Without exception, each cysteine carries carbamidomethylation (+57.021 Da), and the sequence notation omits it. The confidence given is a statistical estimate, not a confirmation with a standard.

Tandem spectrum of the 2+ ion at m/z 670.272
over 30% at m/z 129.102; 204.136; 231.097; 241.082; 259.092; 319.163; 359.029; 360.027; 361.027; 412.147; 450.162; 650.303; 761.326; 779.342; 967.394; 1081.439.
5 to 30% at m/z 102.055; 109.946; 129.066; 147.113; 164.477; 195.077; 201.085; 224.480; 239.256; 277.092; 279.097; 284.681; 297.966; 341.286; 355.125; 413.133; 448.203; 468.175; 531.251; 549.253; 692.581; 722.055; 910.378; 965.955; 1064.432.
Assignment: EENGMETTEN(+0.98)GK
Confidence: high
Alternatives: none
PTMs: deamidation on N10 | Explained intensity: 70% | Protein: Integrator complex subunit 13 (INTS13, Q9NVM9) | Protein positions: 691-702 | Measured neutral mass: 1338.529 Da | Order not fixed by the main ion series: none
Explained peaks:
ion	m/z
a1	102.055
y1-H2O	129.102
y1	147.113
y2	204.136
a2	231.097
b2-H2O	241.082
b2	259.092
y3	319.163
b3-H2O	355.125
b4-H2O	412.147
b4-NH3	413.133
y4	448.203
y5-H2O	531.251
y5	549.253
y6	650.303
y7-H2O	761.326
y7	779.342
y8	910.378
y9	967.394
y10-NH3	1064.432
y10	1081.439

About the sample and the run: The sample was sourced from Homo sapiens. Protein digestion was performed with trypsin. Fragmentation | HCD.